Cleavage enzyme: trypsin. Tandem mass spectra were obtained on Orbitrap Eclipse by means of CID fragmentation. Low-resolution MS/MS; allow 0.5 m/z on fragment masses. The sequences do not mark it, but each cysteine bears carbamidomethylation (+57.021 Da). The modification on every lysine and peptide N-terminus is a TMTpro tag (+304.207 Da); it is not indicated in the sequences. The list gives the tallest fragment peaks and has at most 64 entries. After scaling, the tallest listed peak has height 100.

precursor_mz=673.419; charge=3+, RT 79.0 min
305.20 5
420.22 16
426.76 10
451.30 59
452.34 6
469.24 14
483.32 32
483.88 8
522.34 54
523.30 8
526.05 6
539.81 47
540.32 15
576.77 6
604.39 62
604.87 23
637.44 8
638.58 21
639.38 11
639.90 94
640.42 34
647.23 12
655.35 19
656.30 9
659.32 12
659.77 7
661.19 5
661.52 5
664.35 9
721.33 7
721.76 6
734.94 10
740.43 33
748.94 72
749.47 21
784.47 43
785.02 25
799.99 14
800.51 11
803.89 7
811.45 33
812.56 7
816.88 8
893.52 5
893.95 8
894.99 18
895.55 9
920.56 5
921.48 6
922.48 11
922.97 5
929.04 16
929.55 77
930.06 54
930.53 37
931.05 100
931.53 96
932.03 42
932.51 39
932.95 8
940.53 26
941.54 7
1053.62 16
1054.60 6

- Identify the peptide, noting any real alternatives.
  1) DKIIEAAFAK	99%

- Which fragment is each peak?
  b1+ = 420.22 | b2++ = 426.76 | y1+ = 451.30 | y1+ isotope = 452.34 | b3++ = 483.32 | y2+ = 522.34 | y2+ isotope = 523.30 | b4++ = 539.81 | b5++ = 604.39 | b6++ = 639.90 | y4+ = 740.43 | b8++ = 748.94 | b9++ = 784.47 | y9++ = 799.99 | y5+ = 811.45 | y5+ isotope = 812.56 | y6-H2O+ = 922.48 | y6+ = 940.53 | y6+ isotope = 941.54 | y7+ = 1053.62 | y7+ isotope = 1054.60

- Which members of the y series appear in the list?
  y1, y2, y4, y5, y6, y7 and y9.

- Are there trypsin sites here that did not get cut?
  The chain stayed uncut after K2, which makes 1.

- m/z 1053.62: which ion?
  What appears at m/z 1053.62 is y7+, namely the last 7 residues (IEAAFAK), charge 1+.